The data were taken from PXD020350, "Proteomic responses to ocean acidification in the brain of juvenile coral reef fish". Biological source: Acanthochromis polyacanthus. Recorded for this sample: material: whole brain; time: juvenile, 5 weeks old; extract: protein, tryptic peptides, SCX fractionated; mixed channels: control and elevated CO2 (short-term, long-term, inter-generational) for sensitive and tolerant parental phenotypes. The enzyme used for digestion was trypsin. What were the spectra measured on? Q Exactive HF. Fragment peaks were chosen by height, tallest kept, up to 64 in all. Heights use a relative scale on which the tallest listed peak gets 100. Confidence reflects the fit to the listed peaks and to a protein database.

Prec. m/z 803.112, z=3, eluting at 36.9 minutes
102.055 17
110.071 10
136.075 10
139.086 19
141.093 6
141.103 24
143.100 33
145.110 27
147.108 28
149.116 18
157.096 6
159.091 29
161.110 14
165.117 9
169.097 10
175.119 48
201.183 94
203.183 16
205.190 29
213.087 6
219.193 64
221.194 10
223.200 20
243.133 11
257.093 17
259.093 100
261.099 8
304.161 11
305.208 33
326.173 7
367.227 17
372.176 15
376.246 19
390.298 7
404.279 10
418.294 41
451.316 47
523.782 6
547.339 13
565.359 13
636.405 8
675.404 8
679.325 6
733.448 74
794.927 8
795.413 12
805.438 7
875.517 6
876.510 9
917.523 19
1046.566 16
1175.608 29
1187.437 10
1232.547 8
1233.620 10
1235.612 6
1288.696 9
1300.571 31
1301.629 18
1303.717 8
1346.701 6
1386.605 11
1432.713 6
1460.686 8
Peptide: (+304.21)-LEQEIEELETGVPANK(+304.21), almost certain
Intensity explained: 26%
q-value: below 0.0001
Protein match: Paralemmin-1 (A0A3Q1GEN4)
Location: 81-96
Neutral mass: 2406.314 Da
Order not shown by the fragments: E4-I5, E9-V12
Marked peaks:
- y1, 451.316
- y2, 565.359
- y3, 636.405
- y4, 733.448
- y4^2, 367.227
- b1, 418.294
- b2, 547.339
- b3, 675.404
- b5, 917.523
- b6, 1046.566
- b7, 1175.608
- b8, 1288.696
- a1, 390.298
- internal-EIE, 372.176
- immonium E, 102.055